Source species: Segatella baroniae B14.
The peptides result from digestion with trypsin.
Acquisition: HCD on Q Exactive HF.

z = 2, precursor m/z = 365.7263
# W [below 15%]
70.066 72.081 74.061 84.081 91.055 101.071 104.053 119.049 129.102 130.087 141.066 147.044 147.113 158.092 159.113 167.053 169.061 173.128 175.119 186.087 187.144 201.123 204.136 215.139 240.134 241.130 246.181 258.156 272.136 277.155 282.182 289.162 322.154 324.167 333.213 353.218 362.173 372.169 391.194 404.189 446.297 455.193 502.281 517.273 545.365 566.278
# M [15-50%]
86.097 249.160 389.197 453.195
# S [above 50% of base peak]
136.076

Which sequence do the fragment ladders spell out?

Since the precursor at m/z 365.7263 has charge 2+, its neutral mass is 729.438 Da.

Series: y; read from: C-terminus; start: water plus a proton (19.018):
y1 147.113: +128.095 = K
y2 246.181: +99.068 = V
y3 333.213: +87.032 = S
y4 446.297: +113.084 = L/I
y5 545.365: +99.068 = V
Subtracting the last y ion from MH+: 185.08 = maybe A + N, or G + Q; order not shown

Sequence with mass gaps: [gap 185.08]VLSVK. Mass does not tell L from I, so L stands for either.

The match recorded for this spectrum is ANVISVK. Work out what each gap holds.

AN accounts for the 185.08 gap (calc. 185.080).
Total: 729.438 Da calculated, 729.438 Da from the precursor.

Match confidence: 99%
Labelled peaks:
147.113,y1 +K
246.181,y2 +V
333.213,y3 +S
446.297,y4 +I
545.365,y5 +V
186.087,b2 +AN
129.102,y1-H2O
130.087,y1-NH3
215.139,y4-NH3²⁺
169.061,b2-NH3
158.092,a2
72.081,immonium V
84.081,immonium K-NH3
86.097,immonium L/I